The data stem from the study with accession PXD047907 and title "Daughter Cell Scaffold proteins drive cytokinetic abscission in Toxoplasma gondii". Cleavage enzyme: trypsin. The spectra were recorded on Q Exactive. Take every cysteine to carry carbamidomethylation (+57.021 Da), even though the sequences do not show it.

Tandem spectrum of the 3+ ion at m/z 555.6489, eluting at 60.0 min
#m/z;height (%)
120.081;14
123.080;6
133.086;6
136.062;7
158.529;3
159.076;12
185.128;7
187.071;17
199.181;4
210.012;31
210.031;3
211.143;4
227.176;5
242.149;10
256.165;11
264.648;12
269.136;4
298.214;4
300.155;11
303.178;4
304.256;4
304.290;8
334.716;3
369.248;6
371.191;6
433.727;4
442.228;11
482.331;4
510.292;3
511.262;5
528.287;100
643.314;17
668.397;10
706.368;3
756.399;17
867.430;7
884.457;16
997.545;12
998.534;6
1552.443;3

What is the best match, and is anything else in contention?
DALAALLLQLDPQQR, probability 0.99

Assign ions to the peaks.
[(159.076, "a2+"), (185.128, "int AL"), (187.071, "b2+"), (199.181, "int LL-CO"), (227.176, "int LL"), (242.149, "int LQ"), (256.165, "int ALA"), (264.648, "y4++"), (298.214, "int ALL"), (300.155, "b3+"), (303.178, "y2+"), (369.248, "int LAAL"), (371.191, "b4+"), (433.727, "y7-H2O++"), (442.228, "b5+"), (511.262, "y4-NH3+"), (528.287, "y4+"), (643.314, "y5+"), (668.397, "b7+"), (756.399, "y6+"), (867.430, "y7-NH3+"), (884.457, "y7+"), (997.545, "y8+")]

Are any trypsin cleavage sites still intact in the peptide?
Missed cleavages: none.

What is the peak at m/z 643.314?
Ion y5+ is the peak at m/z 643.314: the last 5 residues (DPQQR), charge 1+.

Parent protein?
AP2 domain transcription factor AP2X-7 (TGGT1_214840, S7UQH1), residues 1658 to 1672.

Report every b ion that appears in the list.
b2, b3, b4, b5 and b7.